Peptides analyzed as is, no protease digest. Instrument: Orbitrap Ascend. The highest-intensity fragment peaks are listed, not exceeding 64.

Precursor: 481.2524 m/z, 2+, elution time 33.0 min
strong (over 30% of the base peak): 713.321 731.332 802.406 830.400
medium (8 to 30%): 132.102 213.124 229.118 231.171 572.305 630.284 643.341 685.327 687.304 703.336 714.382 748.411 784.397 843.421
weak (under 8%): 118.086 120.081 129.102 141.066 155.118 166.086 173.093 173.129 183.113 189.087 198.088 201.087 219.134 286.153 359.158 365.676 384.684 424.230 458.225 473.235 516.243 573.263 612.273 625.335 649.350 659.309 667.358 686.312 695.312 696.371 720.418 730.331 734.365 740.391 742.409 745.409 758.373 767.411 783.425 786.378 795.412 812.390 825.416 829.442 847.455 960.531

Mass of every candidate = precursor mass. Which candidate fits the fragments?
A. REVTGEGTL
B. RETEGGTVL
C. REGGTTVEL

B

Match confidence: near certain
Peak annotations: y_1+ at 132.102; y_2+ at 231.171; b_2+ at 286.153; b_4+ at 516.243; b_5+ at 573.263; b_6-H2O+ at 612.273; b_6+ at 630.284; a_7+ at 703.336; b_7-H2O+ at 713.321; b_7+ at 731.332; a_8+ at 802.406; b_8-H2O+ at 812.390; b_8+ at 830.400